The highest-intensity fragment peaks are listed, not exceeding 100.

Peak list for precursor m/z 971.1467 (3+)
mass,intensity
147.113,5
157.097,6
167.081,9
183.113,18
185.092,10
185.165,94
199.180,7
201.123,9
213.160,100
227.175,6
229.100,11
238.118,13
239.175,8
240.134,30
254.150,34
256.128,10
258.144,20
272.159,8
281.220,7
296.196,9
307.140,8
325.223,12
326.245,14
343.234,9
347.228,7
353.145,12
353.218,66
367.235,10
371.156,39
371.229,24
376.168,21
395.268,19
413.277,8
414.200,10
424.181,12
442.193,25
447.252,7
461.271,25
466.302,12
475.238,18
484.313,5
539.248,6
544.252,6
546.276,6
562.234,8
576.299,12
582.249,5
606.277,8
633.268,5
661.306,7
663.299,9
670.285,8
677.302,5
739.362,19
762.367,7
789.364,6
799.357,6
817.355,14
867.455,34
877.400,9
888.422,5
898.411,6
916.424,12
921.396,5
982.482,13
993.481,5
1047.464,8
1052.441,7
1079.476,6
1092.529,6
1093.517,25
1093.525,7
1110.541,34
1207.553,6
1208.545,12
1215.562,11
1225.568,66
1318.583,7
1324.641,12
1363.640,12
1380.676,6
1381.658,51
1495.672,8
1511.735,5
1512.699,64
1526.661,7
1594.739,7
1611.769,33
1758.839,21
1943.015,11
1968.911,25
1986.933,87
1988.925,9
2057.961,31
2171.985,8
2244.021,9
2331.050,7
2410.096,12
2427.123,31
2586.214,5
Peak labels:
147.113 → y1
157.097 → int(GV)
167.081 → int(PS-H2O)
183.113 → int(IS-H2O)
185.092 → int(PS)
185.165 → a2
199.180 → int(II-CO)
201.123 → int(IS)
213.160 → b2
227.175 → int(II)
229.100 → int(PM)
238.118 → int(SAP-H2O)
254.150 → int(ISA-H2O)
256.128 → int(SAP)
272.159 → int(ISA)
326.245 → b3
347.228 → y3
371.156 → int(PSAD)
376.168 → int(PMF)
395.268 → b4-H2O
413.277 → b4
442.193 → int(PSADA)
461.271 → y4
466.302 → b5-H2O
475.238 → int(PMFV)
484.313 → b5
539.248 → int(PSADAP)
576.299 → y5
606.277 → int(PMFVM)
663.299 → int(PMFVMG)
739.362 → y6
867.455 → y7
982.482 → y8
1092.529 → y9-H2O
1093.517 → y9-NH3
1093.525 → y9-H2O isotope
1110.541 → y9
1207.553 → y10-H2O
1208.545 → y10-NH3
1225.568 → y10
1324.641 → y11
1363.640 → y12-H2O
1381.658 → y12
1495.672 → y13-NH3
1512.699 → y13
1594.739 → y14-NH3
1611.769 → y14
1758.839 → y15
1968.911 → y17-H2O
1986.933 → y17
2057.961 → y18
2244.021 → y20
2331.050 → y21
2410.096 → y22-H2O
Suggested sequence: VIISAPSADAPMFVMGVN[Deamidated]QDKYDNSLK (confidence 0.99)
Formula: C128H203N31O42S2 | Calculated monoisotopic mass: 2910.4143 Da | Precursor error: +1.4 ppm | Matched intensity: 71% | Cleavages seen: 22 of 26 | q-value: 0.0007 | Neutral mass: 2910.418 Da

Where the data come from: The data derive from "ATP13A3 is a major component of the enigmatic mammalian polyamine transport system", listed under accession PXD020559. Material from Cricetulus griseus was analysed. Experimental condition: strain: CHO cells; material: cells; extract: membrane fraction. The sample was digested using trypsin. MS/MS acquired on Q Exactive HF. The software merged each recognised isotope cluster into one peak at charge 1.